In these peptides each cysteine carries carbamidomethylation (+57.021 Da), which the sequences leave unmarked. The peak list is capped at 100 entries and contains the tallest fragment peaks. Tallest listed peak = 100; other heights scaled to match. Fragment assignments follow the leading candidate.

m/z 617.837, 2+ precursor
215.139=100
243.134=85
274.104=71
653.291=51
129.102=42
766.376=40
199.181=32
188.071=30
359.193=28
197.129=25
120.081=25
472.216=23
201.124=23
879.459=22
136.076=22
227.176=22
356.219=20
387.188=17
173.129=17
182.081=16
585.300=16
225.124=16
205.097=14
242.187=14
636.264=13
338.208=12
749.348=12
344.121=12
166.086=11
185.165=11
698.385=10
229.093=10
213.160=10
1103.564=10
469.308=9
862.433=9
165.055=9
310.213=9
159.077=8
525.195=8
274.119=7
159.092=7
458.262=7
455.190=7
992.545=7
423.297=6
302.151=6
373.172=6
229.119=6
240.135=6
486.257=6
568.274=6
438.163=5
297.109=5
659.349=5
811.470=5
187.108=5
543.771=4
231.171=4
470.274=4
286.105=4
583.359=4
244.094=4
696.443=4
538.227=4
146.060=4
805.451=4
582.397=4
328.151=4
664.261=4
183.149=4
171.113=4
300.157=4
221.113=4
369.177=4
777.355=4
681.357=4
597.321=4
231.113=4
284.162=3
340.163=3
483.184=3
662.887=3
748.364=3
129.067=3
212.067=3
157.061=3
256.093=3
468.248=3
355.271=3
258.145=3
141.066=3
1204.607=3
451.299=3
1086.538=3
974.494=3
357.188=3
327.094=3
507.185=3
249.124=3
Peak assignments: 215.139 (a2+), 243.134 (b2+), 653.291 (y5+), 766.376 (y6+), 472.216 (internal KNND), 879.459 (y7+), 136.076 (imm(Y)), 356.219 (b3+), 182.081 (y1+), 225.124 (b2-H2O+), 636.264 (y5-NH3+), 338.208 (b3-H2O+), 749.348 (y6-NH3+), 344.121 (internal NND), 469.308 (b4+), 862.433 (y7-NH3+), 525.195 (y4+), 992.545 (y8+), 297.109 (y2+), 470.274 (internal IKNN), 748.364 (y6-H2O+), 355.271 (internal IIK), 357.188 (internal KNN), 507.185 (y4-H2O+)
Possible peptides: {"ELIIIKNNDY": "99%"}
Theoretical neutral mass: 1233.6605 Da
Explained intensity: 42%
Bond coverage: 7 of 9
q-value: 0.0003
From protein: Uncharacterized protein (CELE_T21B10.4, Q22625)
Position in protein: 301-310
Neutral mass: 1233.659 Da

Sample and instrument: Sample organism: Caenorhabditis elegans. The sample: strain: syp-4::ha(ie29); gfp::cosa-1(meIs8); genotype: HA-tagged SYP-4, GFP-tagged COSA-1; material: meiotic nuclei from germline; time: young adult (48 hours after L1); medium: peptone-enriched nematode growth medium with E. coli OP50; treatment: bait: anti-HA antibody (SYP-4::HA); extract: anti-HA immunoprecipitation, in-gel digestion. Digestion of the proteins employed chymotrypsin.